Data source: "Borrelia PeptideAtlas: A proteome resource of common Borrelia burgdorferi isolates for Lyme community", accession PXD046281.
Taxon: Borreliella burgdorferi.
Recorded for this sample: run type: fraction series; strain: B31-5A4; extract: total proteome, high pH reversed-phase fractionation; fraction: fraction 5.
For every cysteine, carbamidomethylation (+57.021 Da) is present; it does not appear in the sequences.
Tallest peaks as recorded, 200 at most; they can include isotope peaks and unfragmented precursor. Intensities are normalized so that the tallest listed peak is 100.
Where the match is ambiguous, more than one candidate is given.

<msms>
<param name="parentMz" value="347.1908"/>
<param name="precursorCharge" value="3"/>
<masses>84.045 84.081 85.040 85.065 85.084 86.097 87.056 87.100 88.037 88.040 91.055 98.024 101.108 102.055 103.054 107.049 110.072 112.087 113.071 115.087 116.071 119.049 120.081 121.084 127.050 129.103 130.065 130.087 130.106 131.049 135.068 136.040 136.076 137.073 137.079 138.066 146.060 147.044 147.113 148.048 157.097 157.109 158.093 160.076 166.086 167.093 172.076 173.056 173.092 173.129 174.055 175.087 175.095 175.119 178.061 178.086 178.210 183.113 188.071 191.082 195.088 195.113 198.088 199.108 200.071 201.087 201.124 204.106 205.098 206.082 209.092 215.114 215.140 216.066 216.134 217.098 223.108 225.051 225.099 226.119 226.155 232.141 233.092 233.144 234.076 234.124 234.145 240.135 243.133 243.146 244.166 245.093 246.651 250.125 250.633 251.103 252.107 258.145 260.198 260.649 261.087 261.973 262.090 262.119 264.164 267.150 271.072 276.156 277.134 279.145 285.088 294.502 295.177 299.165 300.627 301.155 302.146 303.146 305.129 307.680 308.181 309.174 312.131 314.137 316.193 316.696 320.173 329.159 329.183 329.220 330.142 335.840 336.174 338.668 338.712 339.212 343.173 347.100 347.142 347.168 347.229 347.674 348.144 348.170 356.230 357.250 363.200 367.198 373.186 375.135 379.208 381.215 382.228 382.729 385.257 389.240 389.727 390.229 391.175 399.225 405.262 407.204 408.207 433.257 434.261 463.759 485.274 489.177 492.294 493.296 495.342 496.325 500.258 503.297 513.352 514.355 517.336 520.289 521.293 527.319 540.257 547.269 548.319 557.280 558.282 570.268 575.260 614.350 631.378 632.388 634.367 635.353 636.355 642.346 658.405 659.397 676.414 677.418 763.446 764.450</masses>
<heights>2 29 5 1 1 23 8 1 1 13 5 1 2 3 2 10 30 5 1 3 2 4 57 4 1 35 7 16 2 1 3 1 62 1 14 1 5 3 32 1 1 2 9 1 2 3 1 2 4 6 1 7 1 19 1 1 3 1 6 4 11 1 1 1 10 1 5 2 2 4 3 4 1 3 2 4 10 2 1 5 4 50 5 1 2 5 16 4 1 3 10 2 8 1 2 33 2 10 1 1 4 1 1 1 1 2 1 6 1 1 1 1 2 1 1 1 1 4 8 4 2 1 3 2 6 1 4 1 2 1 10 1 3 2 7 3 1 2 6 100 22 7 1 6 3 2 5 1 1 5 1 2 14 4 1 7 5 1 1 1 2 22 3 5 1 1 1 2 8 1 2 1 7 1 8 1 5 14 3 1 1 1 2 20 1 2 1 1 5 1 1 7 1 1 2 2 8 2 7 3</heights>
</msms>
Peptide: no confident match
Precursor neutral mass: 1038.551 Da